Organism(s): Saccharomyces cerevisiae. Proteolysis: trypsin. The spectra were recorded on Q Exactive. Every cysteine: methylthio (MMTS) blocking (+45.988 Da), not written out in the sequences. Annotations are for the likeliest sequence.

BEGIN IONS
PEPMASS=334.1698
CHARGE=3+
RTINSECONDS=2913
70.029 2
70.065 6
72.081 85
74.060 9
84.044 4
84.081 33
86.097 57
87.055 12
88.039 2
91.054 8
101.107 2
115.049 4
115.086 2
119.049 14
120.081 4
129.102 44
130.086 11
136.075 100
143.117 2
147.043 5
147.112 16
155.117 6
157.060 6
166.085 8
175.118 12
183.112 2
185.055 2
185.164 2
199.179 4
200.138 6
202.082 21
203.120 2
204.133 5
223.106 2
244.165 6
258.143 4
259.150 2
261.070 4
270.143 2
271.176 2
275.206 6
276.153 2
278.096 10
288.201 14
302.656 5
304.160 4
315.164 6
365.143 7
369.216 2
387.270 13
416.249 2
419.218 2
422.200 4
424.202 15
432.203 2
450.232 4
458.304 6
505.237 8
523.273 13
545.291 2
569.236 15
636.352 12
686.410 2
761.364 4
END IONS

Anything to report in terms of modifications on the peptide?
The answer is no.

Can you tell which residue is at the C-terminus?
K (lysine).

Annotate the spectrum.
immonium V	72.08
y(1)^2	74.06
immonium K-NH3	84.08
immonium L/I	86.10
immonium N	87.06
immonium K	101.11
y(1)-H2O	129.10
y(1)-NH3	130.09
immonium Y	136.08
y(1)	147.11
internal SN	202.08
a(2)	223.11
y(2)	275.21
internal CK	278.10
internal SNL	315.16
b(3)	365.14
y(7)^2	419.22
y(3)	424.20
y(4)	523.27
y(5)	636.35

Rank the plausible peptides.
1) YSNLVCKK - 99%
Probable second peptide in the scan: TSKDIAVLR/3 at m/z 334.87, with y(1) 175.12, y(2) 288.20, y(3) 387.27, b(4) 432.20, y(4) 458.30, b(5) 545.29